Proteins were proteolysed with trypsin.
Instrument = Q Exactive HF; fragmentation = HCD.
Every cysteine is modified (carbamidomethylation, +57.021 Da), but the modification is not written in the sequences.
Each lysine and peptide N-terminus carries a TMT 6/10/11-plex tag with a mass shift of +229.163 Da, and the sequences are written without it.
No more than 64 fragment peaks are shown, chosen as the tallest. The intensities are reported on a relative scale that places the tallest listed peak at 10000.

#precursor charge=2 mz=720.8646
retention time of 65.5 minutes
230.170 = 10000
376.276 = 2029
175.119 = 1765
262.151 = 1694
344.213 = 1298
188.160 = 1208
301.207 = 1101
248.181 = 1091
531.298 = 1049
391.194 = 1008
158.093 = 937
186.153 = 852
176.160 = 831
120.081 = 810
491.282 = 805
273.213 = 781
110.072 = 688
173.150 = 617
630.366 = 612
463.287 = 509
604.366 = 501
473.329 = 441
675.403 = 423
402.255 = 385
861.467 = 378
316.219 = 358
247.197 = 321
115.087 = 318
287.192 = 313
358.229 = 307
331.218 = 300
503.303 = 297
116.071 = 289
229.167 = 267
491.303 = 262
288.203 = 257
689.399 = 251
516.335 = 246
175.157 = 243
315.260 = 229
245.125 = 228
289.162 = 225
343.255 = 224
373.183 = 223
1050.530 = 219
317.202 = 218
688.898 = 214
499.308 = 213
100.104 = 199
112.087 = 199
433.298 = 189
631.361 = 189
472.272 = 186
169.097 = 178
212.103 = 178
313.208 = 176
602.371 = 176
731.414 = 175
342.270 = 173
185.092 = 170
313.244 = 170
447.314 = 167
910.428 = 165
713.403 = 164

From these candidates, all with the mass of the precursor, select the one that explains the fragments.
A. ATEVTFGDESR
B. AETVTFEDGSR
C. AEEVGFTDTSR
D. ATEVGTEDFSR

A fits best. b and y ions matched to peaks: 10 for A, 7 for B, 3 for C and 7 for D.

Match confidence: almost certain, 99%
Peak labels: 112.087: immonium R-NH3, 120.081: immonium F, 158.093: y1-NH3, 175.119: y1, 230.170: cleaved tag, 245.125: y2-NH3, 262.151: y2, 273.213: a1, 301.207: b1, 373.183: y3-H2O, 391.194: y3, 402.255: b2, 503.303: a3, 531.298: b3, 602.371: a4, 630.366: b4, 713.403: b5-H2O, 731.414: b5, 910.428: y8, 1050.530: b8